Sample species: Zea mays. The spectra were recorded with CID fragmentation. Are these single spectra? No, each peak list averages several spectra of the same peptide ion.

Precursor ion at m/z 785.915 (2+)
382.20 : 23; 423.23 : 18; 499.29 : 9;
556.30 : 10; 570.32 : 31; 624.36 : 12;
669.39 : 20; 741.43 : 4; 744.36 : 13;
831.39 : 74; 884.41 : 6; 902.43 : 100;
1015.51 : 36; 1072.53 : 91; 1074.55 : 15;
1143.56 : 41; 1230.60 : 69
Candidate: AAVVSAGLASSSFTFR - 99%
Mods: none | Elemental formula: C70H111N19O22 | Residues the ladder does not order: A1-V4, S11-F13, T14-R16
Interpreted peaks: 902.43 (y8) | 1072.53 (y10) | 831.39 (y7) | 1230.60 (y12) | 1143.56 (y11) | 1015.51 (y9) | 669.39 (b8) | 423.23 (y3) | 744.36 (y6) | 556.30 (b7) | 499.29 (b6) | 884.41 (y8-H2O)